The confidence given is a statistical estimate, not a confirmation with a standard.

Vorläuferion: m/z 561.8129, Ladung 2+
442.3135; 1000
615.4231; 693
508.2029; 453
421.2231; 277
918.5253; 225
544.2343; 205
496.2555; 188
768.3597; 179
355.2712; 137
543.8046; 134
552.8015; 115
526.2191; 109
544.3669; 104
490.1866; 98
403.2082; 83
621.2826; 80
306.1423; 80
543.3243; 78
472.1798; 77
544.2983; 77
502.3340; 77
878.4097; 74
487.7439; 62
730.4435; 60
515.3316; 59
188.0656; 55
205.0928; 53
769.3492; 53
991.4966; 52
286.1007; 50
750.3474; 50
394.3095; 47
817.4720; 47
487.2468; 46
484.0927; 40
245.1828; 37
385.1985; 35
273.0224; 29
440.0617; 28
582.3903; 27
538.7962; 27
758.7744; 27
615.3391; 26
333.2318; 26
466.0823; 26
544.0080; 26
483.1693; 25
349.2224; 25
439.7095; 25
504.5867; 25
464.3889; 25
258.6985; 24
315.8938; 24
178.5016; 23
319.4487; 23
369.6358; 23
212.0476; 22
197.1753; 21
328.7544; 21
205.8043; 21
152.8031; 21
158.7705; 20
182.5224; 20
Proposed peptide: KIIFIDSTW
Assignment confidence: 99%
PTMs: none
Formula: C55H83N11O14
Monoisotopic mass: 1121.6121 Da
Precursor error: -0.8 ppm
Explained intensity: 40%
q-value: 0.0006
Protein: tRNA-uridine aminocarboxypropyltransferase 1 (DTWD1, Q8N5C7)
Neutral mass: 1121.611 Da
Order not fixed by the main ion series: K1-I3
Interpreted peaks:
205.0928	y1
306.1423	y2
355.2712	b3
490.1866	y4-18
502.3340	b4
508.2029	y4
552.8015	prec-18^2
615.4231	b5
621.2826	y5
730.4435	b6
750.3474	y6-18
768.3597	y6
817.4720	b7
918.5253	b8

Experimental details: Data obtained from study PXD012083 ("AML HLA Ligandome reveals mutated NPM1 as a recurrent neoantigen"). Sample organism: Homo sapiens. Conditions of this sample: material: peripheral blood mononuclear cells; clinical group: acute myeloid leukemia; extract: HLA-bound peptides (immunoprecipitation). The samples were not digested with a protease. Fragmentation: CID.